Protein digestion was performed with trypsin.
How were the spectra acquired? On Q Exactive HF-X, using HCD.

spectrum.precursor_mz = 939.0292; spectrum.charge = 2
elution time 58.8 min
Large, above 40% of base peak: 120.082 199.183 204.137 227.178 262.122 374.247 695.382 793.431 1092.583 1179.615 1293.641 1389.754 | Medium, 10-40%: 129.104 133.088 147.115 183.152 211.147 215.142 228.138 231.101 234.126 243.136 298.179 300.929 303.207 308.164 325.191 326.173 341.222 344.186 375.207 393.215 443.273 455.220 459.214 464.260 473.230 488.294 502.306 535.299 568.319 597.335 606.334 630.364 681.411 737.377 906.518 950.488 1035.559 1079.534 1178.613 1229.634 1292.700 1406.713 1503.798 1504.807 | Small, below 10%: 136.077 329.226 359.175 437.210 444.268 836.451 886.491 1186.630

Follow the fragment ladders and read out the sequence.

The neutral mass of the precursor (m/z 939.0292, 2+) is 1876.044 Da.

y ladder from the C-terminus, baseline water + proton = 19.018:
y1 147.115: +128.097 = K
y2 204.137: +57.022 = G
y3 303.207: +99.070 = V
y5 502.306: +199.099 = a gap that fits A + Q (order open)
y(n) 630.364: +128.058 = a gap that fits Q, or A + G (order open)
y(n) 793.431: +163.067 = Y
y(n) 906.518: +113.087 = L/I
y(n) 1035.559: +129.041 = E
y(n) 1092.583: +57.024 = G
y(n) 1179.615: +87.032 = S
y(n) 1292.700: +113.085 = L/I
y(n) 1389.754: +97.054 = P
Delta (MH+ - last y): 487.30 = an unread stretch

b ladder, starting at 1.007 for a proton, read from the N-terminus:
b2 227.178: +226.171 = a mass that would fit L/I + L/I
b3 374.247: +147.069 = F
b4 488.294: +114.047 = N
b(n) 1503.798: +1015.504 = an unread stretch

The complement of y 502.306 lies 128.05 from b 1503.798: Q
The complement of y 303.207 lies 71.05 from b 1503.798: A

Sequence with mass gaps: [gap 226.171]FNPLSGELY[gap 128.058]QAVGK. L stands for leucine or isoleucine, which have the same mass.

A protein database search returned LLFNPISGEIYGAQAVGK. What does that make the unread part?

226.171 = LL (calculated 226.168)
128.058 = GA (calculated 128.059)
Its calculated mass is 1876.009 Da, and the precursor gives 1876.044.

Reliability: 0.99
Marked peaks: b2+ at 227.178; y14+ at 1389.754; y12+ at 1179.615; a2+ at 199.183; b3+ at 374.247; y11+ at 1092.583; internal-FN at 262.122; y2+ at 204.137; immonium F at 120.082; y14++ at 695.382; y8+ at 793.431; y7+ at 630.364; internal-PI-CO at 183.152; b4+ at 488.294; b5-NH3+ at 568.319; y9+ at 906.518; y3+ at 303.207; internal-NPI at 325.191; internal-FN-CO at 234.126; internal-PI at 211.147; internal-LFN at 375.207; y1-H2O+ at 129.104; b14+ 13C at 1504.807; internal-PIS at 298.179; internal-AVG at 228.138; y13+ at 1292.700; b14+ at 1503.798; y5+ at 502.306; y1+ at 147.115; internal-PISGEI at 597.335; b6-NH3+ at 681.411; y10+ at 1035.559; immonium Y at 136.077; internal-FNP at 359.175
Another precursor seems to contribute: EITEIDVENVMAAAM[Oxidation]VK/2 at m/z 939.97, with b2+ at 243.136; b3+ at 344.186; y4+ at 464.260; b4+ at 473.230; y5+ at 535.299; y6+ at 606.334; y7+ at 737.377; y8+ at 836.451; y9+ at 950.488; y10+ at 1079.534; y11+ at 1178.613; y12+ at 1293.641; y13+ at 1406.713